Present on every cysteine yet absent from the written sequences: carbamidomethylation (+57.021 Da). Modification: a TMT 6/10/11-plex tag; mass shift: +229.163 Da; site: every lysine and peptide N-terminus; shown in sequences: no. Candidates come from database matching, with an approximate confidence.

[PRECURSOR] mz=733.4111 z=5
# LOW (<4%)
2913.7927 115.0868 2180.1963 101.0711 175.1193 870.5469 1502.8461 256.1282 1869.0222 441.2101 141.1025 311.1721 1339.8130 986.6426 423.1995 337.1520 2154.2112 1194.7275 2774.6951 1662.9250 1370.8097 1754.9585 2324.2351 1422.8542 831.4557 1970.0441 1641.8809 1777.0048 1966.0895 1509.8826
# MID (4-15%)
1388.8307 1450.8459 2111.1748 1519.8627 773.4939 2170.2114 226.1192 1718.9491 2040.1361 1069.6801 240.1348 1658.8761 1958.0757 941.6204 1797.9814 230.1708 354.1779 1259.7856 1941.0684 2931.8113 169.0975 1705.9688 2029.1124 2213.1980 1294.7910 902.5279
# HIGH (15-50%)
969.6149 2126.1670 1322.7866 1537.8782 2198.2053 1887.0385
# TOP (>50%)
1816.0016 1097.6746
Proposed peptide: DKAPVQPQQSPAAAPGGTDEKPSGKER
Probability correct: 99%
Could also be: none in contention
Chemical formula: C147[13C]16H268N40[15N]4O50
Theoretical neutral mass: 3662.0199 Da
Mass error: -0.2 ppm
Backbone bonds with an ion: 17 of 26
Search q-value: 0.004
Protein: 26S proteasome non-ATPase regulatory subunit 2 (PSMD2, Q13200)
Protein positions: 7-33
Protein's organism: Homo sapiens
Identified fragments: 101.0711 (Imm-Q), 141.1025 (internal-AP-CO), 169.0975 (internal-AP), 175.1193 (y1), 226.1192 (internal-QP), 230.1708 (cleaved tag), 240.1348 (internal-PAA), 256.1282 (internal-SPA), 311.1721 (internal-PAAA), 354.1779 (internal-QPQ), 441.2101 (internal-PQQS), 773.4939 (b3), 870.5469 (b4), 902.5279 (y6), 941.6204 (a5), 969.6149 (b5), 1069.6801 (a6), 1097.6746 (b6), 1194.7275 (b7), 1259.7856 (y7), 1294.7910 (a8), 1322.7866 (b8), 1370.8097 (y8-H2O), 1388.8307 (y8), 1422.8542 (a9), 1450.8459 (b9), 1509.8826 (a10), 1519.8627 (b10-H2O), 1537.8782 (b10), 1705.9688 (b12), 1718.9491 (y12), 1777.0048 (b13), 1797.9814 (y13-H2O), 1816.0016 (y13), 1869.0222 (y14-H2O), 1887.0385 (y14), 1958.0757 (y15), 2029.1124 (y16), 2126.1670 (y17), 2213.1980 (y18), 2324.2351 (y19-NH3)

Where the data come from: Species of origin: Homo sapiens. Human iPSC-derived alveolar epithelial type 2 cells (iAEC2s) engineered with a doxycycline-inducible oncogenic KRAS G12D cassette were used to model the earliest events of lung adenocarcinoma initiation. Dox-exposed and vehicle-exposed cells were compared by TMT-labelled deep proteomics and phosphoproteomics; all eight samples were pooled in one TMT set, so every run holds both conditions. Conditions of this sample: strain: iPSC line with NKX2-1 GFP and SFTPC tdTomato reporters; material: iPSC-derived alveolar epithelial type 2 cells; genotype: doxycycline-inducible KRAS G12D in AAVS1; extract: whole proteome; tmt mix: doxycycline vs vehicle. Protease for the digest: trypsin. Source instrument: Q Exactive HF-X. Peaks come from MaxQuant's processed lists, in which most multiply charged fragments are given as 1+.